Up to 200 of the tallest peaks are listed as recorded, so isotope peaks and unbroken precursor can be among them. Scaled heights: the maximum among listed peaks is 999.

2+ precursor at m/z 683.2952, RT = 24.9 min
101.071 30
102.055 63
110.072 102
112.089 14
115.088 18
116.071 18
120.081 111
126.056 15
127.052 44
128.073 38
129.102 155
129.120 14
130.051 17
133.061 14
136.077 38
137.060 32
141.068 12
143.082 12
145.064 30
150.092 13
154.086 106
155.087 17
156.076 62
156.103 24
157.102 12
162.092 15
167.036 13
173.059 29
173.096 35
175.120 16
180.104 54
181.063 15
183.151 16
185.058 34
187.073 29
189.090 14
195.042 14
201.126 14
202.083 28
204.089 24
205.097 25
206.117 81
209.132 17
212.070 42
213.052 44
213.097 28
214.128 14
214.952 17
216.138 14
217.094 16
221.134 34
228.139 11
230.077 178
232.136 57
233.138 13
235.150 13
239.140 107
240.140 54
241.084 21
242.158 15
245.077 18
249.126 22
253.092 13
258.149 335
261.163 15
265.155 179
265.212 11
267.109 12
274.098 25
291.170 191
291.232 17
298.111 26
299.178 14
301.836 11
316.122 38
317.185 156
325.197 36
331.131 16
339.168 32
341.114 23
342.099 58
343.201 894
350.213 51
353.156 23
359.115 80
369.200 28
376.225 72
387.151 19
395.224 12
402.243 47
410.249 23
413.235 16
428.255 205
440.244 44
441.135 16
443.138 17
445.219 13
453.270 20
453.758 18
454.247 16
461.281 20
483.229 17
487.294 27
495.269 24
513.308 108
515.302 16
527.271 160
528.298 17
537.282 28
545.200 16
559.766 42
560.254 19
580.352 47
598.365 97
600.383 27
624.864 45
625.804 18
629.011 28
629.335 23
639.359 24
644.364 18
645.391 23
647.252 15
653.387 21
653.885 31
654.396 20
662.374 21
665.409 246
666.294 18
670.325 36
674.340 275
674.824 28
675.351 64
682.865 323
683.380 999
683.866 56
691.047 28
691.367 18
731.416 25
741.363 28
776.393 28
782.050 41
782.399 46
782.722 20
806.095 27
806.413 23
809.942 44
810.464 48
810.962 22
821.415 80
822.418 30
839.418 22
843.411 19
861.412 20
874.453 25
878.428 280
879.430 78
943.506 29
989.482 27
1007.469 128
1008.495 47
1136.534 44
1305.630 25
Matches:
1) DNEEGFFSARGH | confident, 99%
Monoisotopic mass: 1364.5745 Da
Intensity explained: 22%
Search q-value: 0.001
Source protein: Fibrinogen beta chain (FGB, P02675)
Location: 35-46
Observed mass: 1364.576 Da
Fragment matches:
imm E	102.06
imm H	110.07
imm R-NH3	112.09
imm F	120.08
y1	156.08
a2	202.08
b2-H2O	212.07
b2-NH3	213.05
y2	213.10
b2	230.08
a3	331.13
b3-H2O	341.11
b3-NH3	342.10
b3	359.12
y3	369.20
y4	440.24
y5	527.27
y10-H2O++	559.77
y10-NH3++	560.25
y6	674.34
y7	821.42
y7 isotope	822.42
y8-NH3	861.41
y8	878.43
y8 isotope	879.43
y9	1007.47
y10	1136.53

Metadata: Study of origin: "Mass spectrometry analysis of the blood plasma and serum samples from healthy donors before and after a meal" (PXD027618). Derived from Homo sapiens. Conditions of this sample: material: blood serum; clinical group: healthy; extract: endogenous peptides (below 10 kDa ultrafiltrate, C18 desalted). The spectra come from peptides that were not subjected to protease digestion. Instrument: Q Exactive HF.